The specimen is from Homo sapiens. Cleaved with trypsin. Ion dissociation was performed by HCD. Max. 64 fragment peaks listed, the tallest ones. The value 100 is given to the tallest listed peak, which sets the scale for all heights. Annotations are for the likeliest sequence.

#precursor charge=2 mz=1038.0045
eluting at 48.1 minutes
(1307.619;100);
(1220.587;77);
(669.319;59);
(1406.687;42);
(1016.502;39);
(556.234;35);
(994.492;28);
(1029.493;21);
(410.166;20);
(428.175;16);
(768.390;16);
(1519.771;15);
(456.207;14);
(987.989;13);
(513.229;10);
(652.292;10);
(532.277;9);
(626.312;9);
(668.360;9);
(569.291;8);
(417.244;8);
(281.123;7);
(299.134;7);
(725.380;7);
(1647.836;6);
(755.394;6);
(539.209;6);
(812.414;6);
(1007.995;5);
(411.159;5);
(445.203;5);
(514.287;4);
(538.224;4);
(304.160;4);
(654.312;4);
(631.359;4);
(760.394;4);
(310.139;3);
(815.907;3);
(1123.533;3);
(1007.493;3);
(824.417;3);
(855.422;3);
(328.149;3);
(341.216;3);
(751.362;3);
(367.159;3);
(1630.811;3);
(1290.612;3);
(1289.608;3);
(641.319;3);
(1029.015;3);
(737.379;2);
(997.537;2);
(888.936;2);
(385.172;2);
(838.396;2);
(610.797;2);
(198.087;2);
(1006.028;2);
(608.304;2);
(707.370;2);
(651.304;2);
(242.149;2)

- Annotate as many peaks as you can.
  304.160 y2, 417.244 y3, 532.277 y4, 994.492 y8, 1123.533 y9, 1220.587 y10, 610.797 y10++, 654.312 y11++, 1519.771 y13, 760.394 y13++, 1647.836 y14, 824.417 y14++, 888.936 y15++, 987.989 y17++, 198.087 b2, 299.134 b3, 428.175 b4, 556.234 b5, 669.319 b6, 768.390 b7, 855.422 b8, 1307.619 b12, 1406.687 b13, 1630.811 y14-NH3, 815.907 y14-NH3++, 281.123 b3-H2O, 410.166 b4-H2O, 538.224 b5-H2O, 539.209 b5-NH3, 651.304 b6-H2O, 652.292 b6-NH3, 751.362 b7-NH3, 838.396 b8-NH3, 1289.608 b12-H2O, 641.319 a6, 1029.493 precursor-NH3++, 242.149 int(QL), 310.139 int(PTE-H2O), 328.149 int(PTE), 341.216 int(QLV), 456.207 int(PTEQ), 569.291 int(PTEQL), 668.360 int(PTEQLV), 1290.612 b12-H2O 13C

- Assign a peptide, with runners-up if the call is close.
    (carb)-GPTEQLVSPEPEVHDIER: almost certain

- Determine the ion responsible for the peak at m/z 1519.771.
  m/z 1519.771, ion y13, the last 13 residues (LVSPEPEVHDIER), charge 1+.

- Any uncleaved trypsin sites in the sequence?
  Missed cleavages: none.

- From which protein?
  Protein phosphatase 1A (PPM1A, P35813), residues 209 to 226.